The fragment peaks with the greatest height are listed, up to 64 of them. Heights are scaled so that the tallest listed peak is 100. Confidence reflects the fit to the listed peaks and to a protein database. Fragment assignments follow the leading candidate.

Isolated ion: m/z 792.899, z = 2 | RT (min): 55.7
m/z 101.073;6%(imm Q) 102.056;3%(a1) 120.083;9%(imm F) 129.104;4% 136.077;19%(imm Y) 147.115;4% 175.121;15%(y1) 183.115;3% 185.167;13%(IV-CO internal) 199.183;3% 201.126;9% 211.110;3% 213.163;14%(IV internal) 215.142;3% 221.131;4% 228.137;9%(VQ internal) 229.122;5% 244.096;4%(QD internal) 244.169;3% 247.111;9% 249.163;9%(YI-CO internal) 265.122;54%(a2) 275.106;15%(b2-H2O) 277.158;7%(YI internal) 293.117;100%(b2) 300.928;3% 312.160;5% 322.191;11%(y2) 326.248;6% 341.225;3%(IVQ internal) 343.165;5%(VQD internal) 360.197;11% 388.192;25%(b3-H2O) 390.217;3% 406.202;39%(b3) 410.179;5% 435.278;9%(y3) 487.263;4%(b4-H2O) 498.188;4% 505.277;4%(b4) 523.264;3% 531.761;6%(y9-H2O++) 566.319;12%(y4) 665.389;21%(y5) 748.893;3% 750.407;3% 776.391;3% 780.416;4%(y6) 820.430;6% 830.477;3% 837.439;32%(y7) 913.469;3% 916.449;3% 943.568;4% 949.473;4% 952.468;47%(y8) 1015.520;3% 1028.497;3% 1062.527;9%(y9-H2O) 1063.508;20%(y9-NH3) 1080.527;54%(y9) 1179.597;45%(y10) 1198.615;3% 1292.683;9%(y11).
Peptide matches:
#1 EYIVQDGDVMLFR, 99%
Mods: none; Formula: C71H109N17O22S; Bonds covered: 11 of 12; Source protein: Ribosome-binding ATPase YchF (ychF, A0AAW9KBN5); Observed mass: 1583.783 Da; Order not shown by the fragments: E1-Y2
Likely co-fragmented peptide: VYM(ox)LIEPDLSFNK (2+), giving y1 147.115, b3 410.179, b4 523.264, y7 820.430, y8 949.473

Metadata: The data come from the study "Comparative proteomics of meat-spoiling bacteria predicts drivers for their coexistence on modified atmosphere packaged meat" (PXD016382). Recorded for this sample: material: bacterial cells; medium: meat simulation medium; time: exponential growth phase. Digest: trypsin. Setup: Q Exactive HF-X, HCD.